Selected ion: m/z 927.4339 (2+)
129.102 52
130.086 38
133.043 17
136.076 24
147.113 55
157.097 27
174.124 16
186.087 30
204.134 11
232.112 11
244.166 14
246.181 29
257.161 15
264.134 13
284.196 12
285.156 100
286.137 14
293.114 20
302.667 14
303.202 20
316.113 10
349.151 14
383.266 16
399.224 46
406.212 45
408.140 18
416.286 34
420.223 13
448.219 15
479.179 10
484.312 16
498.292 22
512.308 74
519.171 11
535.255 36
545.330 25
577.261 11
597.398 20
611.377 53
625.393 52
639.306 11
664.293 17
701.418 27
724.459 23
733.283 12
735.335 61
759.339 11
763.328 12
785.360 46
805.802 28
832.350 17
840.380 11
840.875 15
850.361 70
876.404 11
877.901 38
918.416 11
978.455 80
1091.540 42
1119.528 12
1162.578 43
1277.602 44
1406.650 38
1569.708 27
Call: VGQYEDALKDAEEC(cam)VK (almost certain, 99%)
Molecular formula: C78H124N20O30S; Monoisotopic mass: 1852.8513 Da; Mass error: +1.1 ppm; Bonds covered: 15 of 15; Source protein: Stress-induced-phosphoprotein 1 (EmuJ_000264900, A0A087W2F4); Residues: 93-108; Protein's organism: Echinococcus multilocularis; Precursor neutral mass: 1852.853 Da; Residues whose order the peaks leave open: none
Labelled peaks:
129.102 52 a2
130.086 38 y1-17
133.043 17 C(cam) immonium
136.076 24 Y immonium
147.113 55 y1
157.097 27 b2
174.124 16 unknown
186.087 30 int GQ
204.134 11 unknown
232.112 11 unknown
244.166 14 unknown
246.181 29 y2
257.161 15 a3
264.134 13 unknown
284.196 12 unknown
285.156 100 b3
286.137 14 unknown
293.114 20 int YE
302.667 14 unknown
303.202 20 unknown
316.113 10 int EDA
349.151 14 int GQY
383.266 16 unknown
399.224 46 unknown
406.212 45 y3
408.140 18 int YED
416.286 34 unknown
420.223 13 a4
448.219 15 b4
479.179 10 int YEDA
484.312 16 unknown
498.292 22 unknown
512.308 74 unknown
519.171 11 unknown
535.255 36 y4
545.330 25 unknown
577.261 11 b5
597.398 20 unknown
611.377 53 unknown
625.393 52 unknown
639.306 11 y11^2
664.293 17 y5
701.418 27 unknown
724.459 23 unknown
733.283 12 unknown
735.335 61 y6
759.339 11 unknown
763.328 12 b7
785.360 46 y13^2
805.802 28 unknown
832.350 17 y7-18
840.380 11 y14-18^2
840.875 15 y14-17^2
850.361 70 y7
876.404 11 b8
877.901 38 y15^2
918.416 11 unknown
978.455 80 y8
1091.540 42 y9
1119.528 12 b10
1162.578 43 y10
1277.602 44 y11
1406.650 38 y12
1569.708 27 y13

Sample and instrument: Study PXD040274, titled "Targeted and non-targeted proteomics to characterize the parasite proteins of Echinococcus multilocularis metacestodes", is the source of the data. Taxonomy: Echinococcus multilocularis. The sample: material: metacestode vesicle tissue; method: nanoLC C18, Q Exactive, data-dependent label-free. Proteins were digested with trypsin. Fragmentation was carried out by HCD.